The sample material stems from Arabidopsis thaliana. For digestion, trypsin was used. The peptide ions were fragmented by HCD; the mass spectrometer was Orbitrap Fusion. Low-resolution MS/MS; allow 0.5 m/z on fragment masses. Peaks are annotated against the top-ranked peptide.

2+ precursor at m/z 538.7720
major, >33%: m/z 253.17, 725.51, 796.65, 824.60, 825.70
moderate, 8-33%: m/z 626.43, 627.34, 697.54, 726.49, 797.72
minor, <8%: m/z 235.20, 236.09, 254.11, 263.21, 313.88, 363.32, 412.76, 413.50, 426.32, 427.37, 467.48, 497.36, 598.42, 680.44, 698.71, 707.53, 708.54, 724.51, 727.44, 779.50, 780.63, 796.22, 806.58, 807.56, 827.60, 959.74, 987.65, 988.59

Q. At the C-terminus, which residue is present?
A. A = alanine.

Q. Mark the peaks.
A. 253.17 y2 +YA | 426.32 b4 | 497.36 b5 +A | 626.43 b6 +E | 313.88 b6^2 | 725.51 b7 +V | 363.32 b7^2 | 824.60 b8 +V | 987.65 b9 +Y | 235.20 y2-H2O | 806.58 b8-H2O | 697.54 a7 | 427.37 b4+i | 627.34 b6+i | 726.49 b7+i | 825.70 b8+i | 988.59 b9+i

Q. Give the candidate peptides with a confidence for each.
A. RPGDAEVVYA (99%)

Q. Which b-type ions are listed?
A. b4, b5, b6, b7, b8 and b9.

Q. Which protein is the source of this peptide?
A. UDP-glucose 4-epimerase 5 (UGE5, Q9SN58), residues 298 to 307; the same sequence is also encoded elsewhere (other genes: 6).

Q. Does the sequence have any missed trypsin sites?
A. No missed cleavages.